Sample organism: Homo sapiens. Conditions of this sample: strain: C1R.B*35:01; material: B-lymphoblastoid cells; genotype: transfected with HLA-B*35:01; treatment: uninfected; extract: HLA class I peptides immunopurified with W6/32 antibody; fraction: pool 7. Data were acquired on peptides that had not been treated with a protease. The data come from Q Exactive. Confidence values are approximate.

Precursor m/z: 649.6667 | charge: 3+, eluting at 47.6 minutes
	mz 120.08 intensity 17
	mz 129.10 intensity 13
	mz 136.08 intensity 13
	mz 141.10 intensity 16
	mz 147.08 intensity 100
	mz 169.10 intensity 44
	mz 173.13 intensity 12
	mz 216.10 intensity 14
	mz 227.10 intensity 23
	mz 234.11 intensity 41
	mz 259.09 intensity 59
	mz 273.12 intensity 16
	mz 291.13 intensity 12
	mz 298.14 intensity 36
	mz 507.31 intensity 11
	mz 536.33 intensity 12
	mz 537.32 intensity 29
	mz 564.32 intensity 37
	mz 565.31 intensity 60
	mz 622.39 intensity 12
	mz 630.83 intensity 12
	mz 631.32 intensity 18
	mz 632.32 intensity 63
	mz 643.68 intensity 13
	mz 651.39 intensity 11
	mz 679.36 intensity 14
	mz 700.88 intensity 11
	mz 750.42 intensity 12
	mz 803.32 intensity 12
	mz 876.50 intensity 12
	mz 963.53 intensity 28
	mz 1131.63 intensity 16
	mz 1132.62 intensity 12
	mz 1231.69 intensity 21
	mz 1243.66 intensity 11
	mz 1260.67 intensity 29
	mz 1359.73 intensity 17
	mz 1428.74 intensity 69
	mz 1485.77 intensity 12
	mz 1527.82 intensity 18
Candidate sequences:
  APEPSTVQILHSPAVEGSQ (99%)
Mods: none; Molecular formula: C84H135N23O30; Monoisotopic mass: 1945.9745 Da; Mass error: +1.9 ppm; Bonds covered: 9 of 18; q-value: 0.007; Taxon: Homo sapiens; Measured neutral mass: 1945.978 Da
Peak assignments: 147.08 -> y1, 234.11 -> y2, 291.13 -> y3, 169.10 -> b2, 298.14 -> b3, 630.83 -> b12^2, 679.36 -> b13^2, 1428.74 -> b14, 1527.82 -> b15, 216.10 -> y2-H2O, 273.12 -> y3-H2O, 141.10 -> a2, 227.10 -> internal-PE